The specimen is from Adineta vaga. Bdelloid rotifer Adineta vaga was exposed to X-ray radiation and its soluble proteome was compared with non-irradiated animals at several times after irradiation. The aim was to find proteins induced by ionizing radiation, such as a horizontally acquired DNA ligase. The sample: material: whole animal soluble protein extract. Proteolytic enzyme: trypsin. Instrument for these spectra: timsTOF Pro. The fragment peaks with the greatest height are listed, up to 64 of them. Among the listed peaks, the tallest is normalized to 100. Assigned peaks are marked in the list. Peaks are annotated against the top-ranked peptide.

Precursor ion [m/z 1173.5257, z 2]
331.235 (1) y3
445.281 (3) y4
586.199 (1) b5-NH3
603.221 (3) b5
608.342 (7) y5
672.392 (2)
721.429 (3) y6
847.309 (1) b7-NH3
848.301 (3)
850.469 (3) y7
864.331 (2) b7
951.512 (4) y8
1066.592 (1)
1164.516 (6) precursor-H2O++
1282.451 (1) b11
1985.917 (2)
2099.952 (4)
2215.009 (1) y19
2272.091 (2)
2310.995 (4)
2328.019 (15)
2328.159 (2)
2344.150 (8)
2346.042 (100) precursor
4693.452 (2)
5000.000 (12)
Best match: MNNNENFDDGMLTEIYNAIK 99%
Molecular formula: C99H152N26O36S2
Calculated mass: 2345.0304 Da
Precursor mass error: +2.7 ppm
Explained intensity: 71%
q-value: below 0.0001
Residues the ladder does not order: N2-E5, N6-F7, D8-M11, A18-K20